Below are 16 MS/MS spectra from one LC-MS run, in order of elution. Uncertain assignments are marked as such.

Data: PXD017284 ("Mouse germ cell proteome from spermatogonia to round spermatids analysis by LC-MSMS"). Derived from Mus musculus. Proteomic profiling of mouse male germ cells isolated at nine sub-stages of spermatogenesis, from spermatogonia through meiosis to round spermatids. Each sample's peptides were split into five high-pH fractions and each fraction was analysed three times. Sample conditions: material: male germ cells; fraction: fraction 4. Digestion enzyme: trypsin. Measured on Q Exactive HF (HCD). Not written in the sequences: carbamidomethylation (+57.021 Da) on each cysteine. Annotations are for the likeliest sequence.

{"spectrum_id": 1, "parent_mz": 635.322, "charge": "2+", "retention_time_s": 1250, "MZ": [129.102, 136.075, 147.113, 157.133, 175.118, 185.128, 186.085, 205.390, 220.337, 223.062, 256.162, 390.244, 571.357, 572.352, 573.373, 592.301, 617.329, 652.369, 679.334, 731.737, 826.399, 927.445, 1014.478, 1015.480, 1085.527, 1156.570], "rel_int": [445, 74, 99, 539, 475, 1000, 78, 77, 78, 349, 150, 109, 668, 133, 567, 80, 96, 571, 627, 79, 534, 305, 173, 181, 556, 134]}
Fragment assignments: y1 175.118, y3 390.244, y5 592.301, y6 679.334, y7 826.399, y8 927.445, y9 1014.478, y10 1085.527, y11 1156.570, b2 185.128, b3 256.162, a2 157.133, y9 M+1 1015.480
Sequence: IAASTFSSDSKR - confident, 99%

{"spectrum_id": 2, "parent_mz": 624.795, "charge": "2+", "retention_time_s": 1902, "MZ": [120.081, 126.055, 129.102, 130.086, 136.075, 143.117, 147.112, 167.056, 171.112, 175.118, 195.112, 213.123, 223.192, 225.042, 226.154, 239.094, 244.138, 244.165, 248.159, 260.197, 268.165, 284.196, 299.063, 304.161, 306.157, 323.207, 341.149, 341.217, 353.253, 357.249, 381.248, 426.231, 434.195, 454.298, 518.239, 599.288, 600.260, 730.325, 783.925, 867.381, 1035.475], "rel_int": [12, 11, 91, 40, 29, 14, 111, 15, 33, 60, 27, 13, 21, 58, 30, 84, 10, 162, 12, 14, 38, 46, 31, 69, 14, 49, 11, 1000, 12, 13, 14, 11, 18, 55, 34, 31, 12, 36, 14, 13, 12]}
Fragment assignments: y1 147.112, y2 248.159, y5 599.288, y6 730.325, y7 867.381, y7²⁺ 434.195, y9 1035.475, y9²⁺ 518.239, y1-H2O 129.102, y1-NH3 130.086, imm(Y) 136.075
Sequence: GGVPAHMYGMTK - probable, 90%

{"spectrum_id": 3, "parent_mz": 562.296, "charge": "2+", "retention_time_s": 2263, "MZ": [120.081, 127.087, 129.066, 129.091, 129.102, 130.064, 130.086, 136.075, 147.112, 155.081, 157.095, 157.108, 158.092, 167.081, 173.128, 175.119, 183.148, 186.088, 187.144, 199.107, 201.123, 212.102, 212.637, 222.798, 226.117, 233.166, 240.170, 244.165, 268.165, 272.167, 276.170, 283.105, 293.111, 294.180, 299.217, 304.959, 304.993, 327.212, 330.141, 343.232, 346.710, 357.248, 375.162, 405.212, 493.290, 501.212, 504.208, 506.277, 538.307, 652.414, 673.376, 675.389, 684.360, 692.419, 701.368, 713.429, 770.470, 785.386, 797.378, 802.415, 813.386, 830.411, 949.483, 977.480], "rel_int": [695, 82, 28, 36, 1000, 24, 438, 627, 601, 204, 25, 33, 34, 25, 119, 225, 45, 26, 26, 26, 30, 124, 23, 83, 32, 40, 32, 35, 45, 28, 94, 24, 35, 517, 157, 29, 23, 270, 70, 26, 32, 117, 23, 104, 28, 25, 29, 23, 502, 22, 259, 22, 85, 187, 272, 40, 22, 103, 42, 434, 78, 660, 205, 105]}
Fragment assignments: y1 147.112, y2 294.180, y6 797.378, b3 327.212, b4²⁺ 212.637, b5 538.307, b6 701.368, b7 830.411, b8 977.480, y1-H2O 129.102, y1-NH3 130.086, y2-H2O 276.170, y3-H2O 405.212, b7-NH3 813.386, a3 299.217, a6 673.376, a7 802.415, a8 949.483, internal PN 212.102, internal GIP 268.165, internal YE 293.111, internal PNY 375.162, internal PNYE 504.208, imm(F) 120.081, imm(Y) 136.075
Sequence: RGIPNYEFK - confident, 99%

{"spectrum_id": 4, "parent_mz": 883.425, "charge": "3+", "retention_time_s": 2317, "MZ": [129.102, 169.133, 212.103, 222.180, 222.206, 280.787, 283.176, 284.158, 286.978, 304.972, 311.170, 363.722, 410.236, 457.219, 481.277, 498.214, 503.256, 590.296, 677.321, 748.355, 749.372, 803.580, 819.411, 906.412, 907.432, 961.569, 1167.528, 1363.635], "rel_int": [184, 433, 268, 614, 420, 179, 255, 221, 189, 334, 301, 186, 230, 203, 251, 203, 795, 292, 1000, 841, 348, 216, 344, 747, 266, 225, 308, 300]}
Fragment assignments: y5 503.256, y6 590.296, y7 677.321, y8 748.355, y9 819.411, y10 906.412, y13 1167.528, y15 1363.635, b3 212.103, b4 311.170, b5 410.236, b6 481.277, a4 283.176, internal SPV 284.158
Sequence: GGPVVATAASTAGGTSPVSSSSAASSPSSGR - probable, 90%

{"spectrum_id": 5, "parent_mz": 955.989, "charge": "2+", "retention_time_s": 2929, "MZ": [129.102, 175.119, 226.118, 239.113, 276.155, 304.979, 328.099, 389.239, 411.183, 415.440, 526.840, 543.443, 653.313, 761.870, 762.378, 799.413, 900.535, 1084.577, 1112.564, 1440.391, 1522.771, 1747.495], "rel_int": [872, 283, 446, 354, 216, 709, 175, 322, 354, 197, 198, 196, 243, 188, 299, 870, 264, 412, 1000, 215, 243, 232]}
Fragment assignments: y2 276.155, y3 389.239, y7 799.413, b2 239.113, b9 1112.564, b13²⁺ 761.870, y1-H2O 129.102, internal PPTDLE 653.313, b13²⁺ M+1 762.378
Sequence: HTQIRPTMFPPTDLEK - probable, 90%

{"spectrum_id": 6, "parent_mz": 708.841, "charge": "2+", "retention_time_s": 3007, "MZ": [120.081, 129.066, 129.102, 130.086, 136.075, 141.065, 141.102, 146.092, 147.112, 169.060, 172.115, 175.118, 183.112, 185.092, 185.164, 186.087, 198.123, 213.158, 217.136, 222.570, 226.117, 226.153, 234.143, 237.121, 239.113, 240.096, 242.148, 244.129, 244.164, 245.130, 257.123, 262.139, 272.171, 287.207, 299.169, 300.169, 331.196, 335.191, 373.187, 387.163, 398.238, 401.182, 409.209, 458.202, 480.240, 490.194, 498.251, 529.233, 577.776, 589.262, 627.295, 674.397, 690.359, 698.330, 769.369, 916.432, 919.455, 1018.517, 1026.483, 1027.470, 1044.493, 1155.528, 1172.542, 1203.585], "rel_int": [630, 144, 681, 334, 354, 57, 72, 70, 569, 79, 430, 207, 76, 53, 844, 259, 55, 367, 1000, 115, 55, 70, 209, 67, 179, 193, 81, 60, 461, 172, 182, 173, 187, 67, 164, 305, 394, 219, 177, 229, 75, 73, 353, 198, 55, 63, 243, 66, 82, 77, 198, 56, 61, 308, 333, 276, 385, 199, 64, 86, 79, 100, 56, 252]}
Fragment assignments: y1 147.112, y2 234.143, y3 335.191, y4 498.251, y5 627.295, y6 698.330, y7 769.369, y8 916.432, y9 1044.493, y10 1172.542, b2 245.130, b3 373.187, y1-H2O 129.102, y1-NH3 130.086, y4-H2O 480.240, y9-H2O 1026.483, y9-NH3 1027.470, y10-NH3 1155.528, y10-H2O²⁺ 577.776, a2 217.136, internal IQ 242.148, internal QQ 257.123, imm(F) 120.081, imm(Y) 136.075
Sequence: MIQQFAAEYTSK - confident, 99%

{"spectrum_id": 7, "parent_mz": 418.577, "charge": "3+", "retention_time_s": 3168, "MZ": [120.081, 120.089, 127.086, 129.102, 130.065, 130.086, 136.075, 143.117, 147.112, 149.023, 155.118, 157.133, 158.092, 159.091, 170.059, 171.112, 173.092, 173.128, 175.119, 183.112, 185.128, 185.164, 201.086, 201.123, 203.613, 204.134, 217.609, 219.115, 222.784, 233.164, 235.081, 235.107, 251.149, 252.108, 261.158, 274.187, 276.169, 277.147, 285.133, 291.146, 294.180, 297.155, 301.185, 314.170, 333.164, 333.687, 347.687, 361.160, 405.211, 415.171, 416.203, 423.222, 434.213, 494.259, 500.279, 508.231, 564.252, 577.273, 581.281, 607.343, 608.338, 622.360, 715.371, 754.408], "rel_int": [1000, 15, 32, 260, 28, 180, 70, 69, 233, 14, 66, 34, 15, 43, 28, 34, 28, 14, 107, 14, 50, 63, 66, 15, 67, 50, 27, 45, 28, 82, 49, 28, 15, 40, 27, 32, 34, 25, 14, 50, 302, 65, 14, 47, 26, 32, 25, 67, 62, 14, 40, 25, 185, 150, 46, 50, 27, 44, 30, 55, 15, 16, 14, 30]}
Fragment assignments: y1 175.119, y2 274.187, y4 500.279, y6 715.371, b2 171.112, y1-NH3 158.092, a2 143.117
Sequence: AVAALLTNPEVR - probable, 90%
Probable co-eluting peptide: M[Oxidation]VNHFIAEFK/3 at m/z 417.88, with y1 147.112, y2 294.180, y3 423.222, y4 494.259, y5 607.343, y6 754.408

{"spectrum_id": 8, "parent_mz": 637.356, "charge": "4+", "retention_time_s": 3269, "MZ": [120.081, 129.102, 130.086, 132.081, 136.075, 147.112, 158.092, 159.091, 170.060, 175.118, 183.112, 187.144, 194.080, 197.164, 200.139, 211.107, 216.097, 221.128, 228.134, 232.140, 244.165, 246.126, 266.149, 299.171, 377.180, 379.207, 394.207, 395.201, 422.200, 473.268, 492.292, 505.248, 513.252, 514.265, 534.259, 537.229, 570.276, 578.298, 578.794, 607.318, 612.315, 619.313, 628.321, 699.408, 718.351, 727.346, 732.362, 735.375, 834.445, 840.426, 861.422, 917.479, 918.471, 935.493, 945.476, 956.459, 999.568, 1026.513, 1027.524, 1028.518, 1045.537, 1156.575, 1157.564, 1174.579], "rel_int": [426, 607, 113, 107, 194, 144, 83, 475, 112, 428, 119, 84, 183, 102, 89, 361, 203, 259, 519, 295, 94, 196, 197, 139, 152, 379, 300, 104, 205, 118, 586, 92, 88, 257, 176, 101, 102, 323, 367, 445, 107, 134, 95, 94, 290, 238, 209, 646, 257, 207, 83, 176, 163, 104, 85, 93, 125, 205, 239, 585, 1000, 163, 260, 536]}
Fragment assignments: y1 175.118, y8 956.459, y10³⁺ 395.201, y1-NH3 158.092, y9-NH3²⁺ 534.259
Sequence: KIANLLKPDKEIVQDGDHMIIR - possible, 60%

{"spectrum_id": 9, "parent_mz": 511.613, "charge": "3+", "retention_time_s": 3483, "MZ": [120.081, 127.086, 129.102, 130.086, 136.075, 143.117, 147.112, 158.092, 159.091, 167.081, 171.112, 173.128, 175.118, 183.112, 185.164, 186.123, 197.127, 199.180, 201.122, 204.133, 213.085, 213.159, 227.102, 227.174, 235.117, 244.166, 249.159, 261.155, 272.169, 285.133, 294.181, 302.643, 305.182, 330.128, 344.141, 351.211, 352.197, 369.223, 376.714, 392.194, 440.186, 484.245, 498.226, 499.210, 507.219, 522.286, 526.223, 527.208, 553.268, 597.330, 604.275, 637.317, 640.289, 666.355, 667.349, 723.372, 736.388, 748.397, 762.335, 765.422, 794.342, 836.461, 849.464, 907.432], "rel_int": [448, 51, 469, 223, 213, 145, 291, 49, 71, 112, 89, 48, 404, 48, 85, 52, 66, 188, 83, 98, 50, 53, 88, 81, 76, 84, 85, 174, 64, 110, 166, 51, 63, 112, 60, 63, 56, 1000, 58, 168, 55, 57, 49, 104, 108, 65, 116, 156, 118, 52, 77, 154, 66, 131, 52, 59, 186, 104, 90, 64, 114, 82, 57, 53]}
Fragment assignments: y1 147.112, y2 294.181, y3²⁺ 204.133, y4 522.286, y5 637.317, y6 736.388, y7 849.464, b2²⁺ 129.102, y1-NH3 130.086, b6-H2O 666.355, b6-NH3 667.349, internal VDD 330.128, internal DDL 344.141, imm(F) 120.081
Sequence: KKSPNELVDDLFK - confident, 99%
Probable co-eluting peptide: LSSHQLVAVLDPPR/3 at m/z 511.29, with y1 175.118, b2 201.122, y2 272.169, y3 369.223, b5 553.268, y5 597.330, b7 765.422, b8 836.461

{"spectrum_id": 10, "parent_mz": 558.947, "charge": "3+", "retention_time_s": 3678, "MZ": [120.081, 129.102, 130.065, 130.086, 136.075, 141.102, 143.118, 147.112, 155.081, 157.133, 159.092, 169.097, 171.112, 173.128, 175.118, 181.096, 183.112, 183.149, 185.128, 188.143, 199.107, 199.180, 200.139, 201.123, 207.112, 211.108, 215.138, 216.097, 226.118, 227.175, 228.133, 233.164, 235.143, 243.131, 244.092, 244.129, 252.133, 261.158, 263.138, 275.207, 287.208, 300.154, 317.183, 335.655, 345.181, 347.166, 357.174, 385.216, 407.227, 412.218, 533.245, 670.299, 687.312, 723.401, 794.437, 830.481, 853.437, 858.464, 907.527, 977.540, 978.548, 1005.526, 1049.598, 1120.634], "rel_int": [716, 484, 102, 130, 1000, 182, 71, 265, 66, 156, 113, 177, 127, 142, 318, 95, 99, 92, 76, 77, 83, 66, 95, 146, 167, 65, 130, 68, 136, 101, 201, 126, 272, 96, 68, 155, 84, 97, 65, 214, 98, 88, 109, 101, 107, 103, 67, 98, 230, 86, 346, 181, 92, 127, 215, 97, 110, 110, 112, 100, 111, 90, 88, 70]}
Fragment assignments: y1 175.118, y3 347.166, y4 533.245, y5 670.299, y5²⁺ 335.655, b3 385.216, b8 858.464, b9 1005.526, a9 977.540, imm(F) 120.081, imm(W) 159.092, a9 M+1 978.548
Sequence: RLDLTTSAFHWGDR - probable, 90%

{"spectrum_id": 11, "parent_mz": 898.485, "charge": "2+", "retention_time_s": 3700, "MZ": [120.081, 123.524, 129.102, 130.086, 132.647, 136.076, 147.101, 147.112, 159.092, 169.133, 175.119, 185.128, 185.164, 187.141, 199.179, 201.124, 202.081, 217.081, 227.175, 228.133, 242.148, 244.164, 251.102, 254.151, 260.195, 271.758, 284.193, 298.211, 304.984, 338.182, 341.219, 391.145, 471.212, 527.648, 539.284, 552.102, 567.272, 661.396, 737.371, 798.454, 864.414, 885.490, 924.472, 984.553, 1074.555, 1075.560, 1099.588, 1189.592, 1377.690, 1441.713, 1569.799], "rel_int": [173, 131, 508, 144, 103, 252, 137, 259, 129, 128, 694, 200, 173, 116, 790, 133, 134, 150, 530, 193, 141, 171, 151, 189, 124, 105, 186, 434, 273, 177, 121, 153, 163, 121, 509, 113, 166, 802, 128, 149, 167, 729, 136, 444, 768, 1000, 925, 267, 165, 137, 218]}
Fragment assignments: y1 175.119, y2 338.182, y5 661.396, y6 798.454, y7 885.490, y8 984.553, y9 1099.588, y14 1569.799, b2 227.175, b3 284.193, b6-NH3 567.272, a2 199.179, internal NI 228.133, internal LGA 242.148, imm(Y) 136.076
Sequence: ILGADNIDVSHPIIYR - confident, 99%

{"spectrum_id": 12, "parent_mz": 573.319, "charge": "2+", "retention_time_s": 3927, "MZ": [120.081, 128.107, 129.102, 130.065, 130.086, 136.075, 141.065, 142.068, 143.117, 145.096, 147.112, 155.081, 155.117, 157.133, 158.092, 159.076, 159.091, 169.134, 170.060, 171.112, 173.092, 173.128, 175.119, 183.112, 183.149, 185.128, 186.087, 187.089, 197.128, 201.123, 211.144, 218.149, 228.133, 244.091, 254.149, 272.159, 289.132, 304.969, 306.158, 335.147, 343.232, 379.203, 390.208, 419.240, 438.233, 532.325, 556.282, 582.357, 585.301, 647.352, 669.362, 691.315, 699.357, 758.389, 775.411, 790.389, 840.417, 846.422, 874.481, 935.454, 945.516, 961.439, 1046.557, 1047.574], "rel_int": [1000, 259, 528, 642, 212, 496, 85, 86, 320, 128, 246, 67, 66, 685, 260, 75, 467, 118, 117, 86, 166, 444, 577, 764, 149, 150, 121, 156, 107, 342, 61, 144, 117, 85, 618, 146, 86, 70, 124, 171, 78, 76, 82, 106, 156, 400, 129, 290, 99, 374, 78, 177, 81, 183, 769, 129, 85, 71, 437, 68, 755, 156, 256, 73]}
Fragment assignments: y1 175.119, y2 306.158, y3 419.240, y4 532.325, y5 647.352, y6 775.411, y7 874.481, y8 945.516, y9 1046.557, b2 201.123, b3 272.159, y1-NH3 158.092, y2-NH3 289.132, y6-NH3 758.389, y6-H2O²⁺ 379.203, b2-H2O 183.112, b3-H2O 254.149, a2 173.128, internal AV-CO 143.117, internal TA-CO 145.096, internal TA-H2O 155.081, internal AV 171.112, internal TA 173.092, internal VQ 228.133, internal QD 244.091
Sequence: VTAVQDLLMR - confident, 99%

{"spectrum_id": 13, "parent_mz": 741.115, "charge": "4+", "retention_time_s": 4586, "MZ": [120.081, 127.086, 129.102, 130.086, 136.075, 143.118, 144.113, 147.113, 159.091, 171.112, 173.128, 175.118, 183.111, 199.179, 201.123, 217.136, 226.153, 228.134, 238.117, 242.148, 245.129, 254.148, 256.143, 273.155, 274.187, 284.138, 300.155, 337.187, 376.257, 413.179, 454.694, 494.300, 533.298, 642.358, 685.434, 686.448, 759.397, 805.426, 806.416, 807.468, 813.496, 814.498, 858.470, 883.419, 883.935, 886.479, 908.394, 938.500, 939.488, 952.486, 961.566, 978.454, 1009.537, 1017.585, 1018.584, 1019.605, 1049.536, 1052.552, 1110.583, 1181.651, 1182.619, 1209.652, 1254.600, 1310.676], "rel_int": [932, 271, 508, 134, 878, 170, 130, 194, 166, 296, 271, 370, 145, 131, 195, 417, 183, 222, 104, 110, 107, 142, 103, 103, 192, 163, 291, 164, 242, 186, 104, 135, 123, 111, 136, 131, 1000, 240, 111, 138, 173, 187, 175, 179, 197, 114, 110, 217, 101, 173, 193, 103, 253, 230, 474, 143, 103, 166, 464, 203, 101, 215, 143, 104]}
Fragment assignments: y1 175.118, y5 533.298, y7 759.397, y8 858.470, y10 1052.552, y12 1254.600, y16²⁺ 883.419, b2 245.129, b8 886.479, b9 1049.536, a2 217.136, internal PGV 254.148, internal PWE 413.179, internal PKPGVY 642.358, imm(F) 120.081, imm(Y) 136.075, imm(W) 159.091
Sequence: MLPKPGVYYFPWEVSDGHVPEGSTLR - probable, 90%

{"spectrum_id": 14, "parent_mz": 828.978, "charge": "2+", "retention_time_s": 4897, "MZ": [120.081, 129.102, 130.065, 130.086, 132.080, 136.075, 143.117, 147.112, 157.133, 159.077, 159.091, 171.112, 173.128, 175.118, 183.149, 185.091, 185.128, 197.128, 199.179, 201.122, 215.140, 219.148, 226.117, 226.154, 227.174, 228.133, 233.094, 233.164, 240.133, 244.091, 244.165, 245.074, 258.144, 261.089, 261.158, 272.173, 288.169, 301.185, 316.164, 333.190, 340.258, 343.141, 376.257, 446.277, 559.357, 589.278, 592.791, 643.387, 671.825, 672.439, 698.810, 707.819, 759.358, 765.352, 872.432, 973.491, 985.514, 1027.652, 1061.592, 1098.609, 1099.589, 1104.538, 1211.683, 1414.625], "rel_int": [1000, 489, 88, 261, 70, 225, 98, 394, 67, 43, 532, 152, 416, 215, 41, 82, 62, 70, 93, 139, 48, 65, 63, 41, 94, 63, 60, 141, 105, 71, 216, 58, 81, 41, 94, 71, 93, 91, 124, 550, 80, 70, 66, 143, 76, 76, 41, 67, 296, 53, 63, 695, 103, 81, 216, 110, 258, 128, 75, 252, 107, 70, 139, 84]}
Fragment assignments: y1 147.112, y2 333.190, y3 446.277, y4 559.357, y5 672.439, y8 1027.652, b2 171.112, b3 258.144, b8 872.432, b9 985.514, b10 1098.609, b11 1211.683, y1-H2O 129.102, y1-NH3 130.086, y2-NH3 316.164, b3-H2O 240.133, a2 143.117, internal LIL 340.258, imm(W) 159.091
Sequence: LGSDEKELILLLWK - confident, 99%

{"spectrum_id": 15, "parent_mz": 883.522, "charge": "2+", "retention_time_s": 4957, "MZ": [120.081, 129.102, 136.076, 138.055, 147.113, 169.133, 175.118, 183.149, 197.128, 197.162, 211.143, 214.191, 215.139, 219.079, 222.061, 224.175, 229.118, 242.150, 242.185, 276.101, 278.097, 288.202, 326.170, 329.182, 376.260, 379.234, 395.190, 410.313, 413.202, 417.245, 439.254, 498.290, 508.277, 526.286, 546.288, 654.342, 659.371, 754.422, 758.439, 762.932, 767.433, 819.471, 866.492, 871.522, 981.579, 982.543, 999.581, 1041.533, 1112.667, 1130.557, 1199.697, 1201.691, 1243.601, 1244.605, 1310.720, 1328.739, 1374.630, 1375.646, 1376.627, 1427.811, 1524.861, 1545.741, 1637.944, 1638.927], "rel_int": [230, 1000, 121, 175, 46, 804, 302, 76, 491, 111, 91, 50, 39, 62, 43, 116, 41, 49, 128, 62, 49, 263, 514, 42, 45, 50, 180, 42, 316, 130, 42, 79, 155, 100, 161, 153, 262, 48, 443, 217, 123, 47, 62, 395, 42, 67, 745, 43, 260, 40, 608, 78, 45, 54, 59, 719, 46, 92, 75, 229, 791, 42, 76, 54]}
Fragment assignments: y1 175.118, y2 288.202, y3 417.245, y4 546.288, y5 659.371, y6 758.439, y7 871.522, y8 999.581, y9 1112.667, y10 1199.697, y11 1328.739, y12 1427.811, y13 1524.861, y13²⁺ 762.932, y14 1637.944, y14²⁺ 819.471, b2 242.185, y8-H2O 981.579, y11-H2O 1310.720, y13-NH3²⁺ 754.422, b2-H2O 224.175, a2 214.191, internal PV-CO 169.133, internal LP-CO 183.149, internal PV 197.128, internal LP 211.143, internal VE 229.118, internal IQ 242.150, internal PVE 326.170, internal SIQ 329.182, internal PVES 413.202, internal LPVE 439.254, internal PVESI 526.286, internal PVESIQ 654.342
Sequence: KLPVESIQIVLEELR - confident, 99%

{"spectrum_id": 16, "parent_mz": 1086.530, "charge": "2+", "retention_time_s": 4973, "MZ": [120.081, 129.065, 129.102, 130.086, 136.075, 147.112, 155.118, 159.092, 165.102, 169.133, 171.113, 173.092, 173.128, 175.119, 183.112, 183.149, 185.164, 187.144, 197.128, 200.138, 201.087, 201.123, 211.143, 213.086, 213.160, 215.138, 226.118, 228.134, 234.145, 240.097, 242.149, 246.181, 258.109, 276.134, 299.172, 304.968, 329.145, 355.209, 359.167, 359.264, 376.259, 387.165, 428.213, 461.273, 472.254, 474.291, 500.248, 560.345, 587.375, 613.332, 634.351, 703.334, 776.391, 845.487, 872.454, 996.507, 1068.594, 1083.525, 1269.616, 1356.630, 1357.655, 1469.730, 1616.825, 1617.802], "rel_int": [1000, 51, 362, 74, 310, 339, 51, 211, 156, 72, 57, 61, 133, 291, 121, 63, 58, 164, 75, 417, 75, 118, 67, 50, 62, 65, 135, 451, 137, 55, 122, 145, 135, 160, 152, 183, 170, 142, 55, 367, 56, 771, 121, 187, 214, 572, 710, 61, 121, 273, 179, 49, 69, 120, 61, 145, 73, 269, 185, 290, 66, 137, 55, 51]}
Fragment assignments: y1 147.112, y2 234.145, y4 461.273, y5 560.345, y9 996.507, y10 1083.525, y11 1269.616, y12 1356.630, y13 1469.730, y14 1616.825, b2 228.134, b3 299.172, b4 428.213, b6 703.334, y1-H2O 129.102, y1-NH3 130.086, a2 200.138, internal AEQ 329.145, imm(F) 120.081, imm(Y) 136.075, imm(W) 159.092
Sequence: NIAEQFLSWSGYSEVNLSK - confident, 99%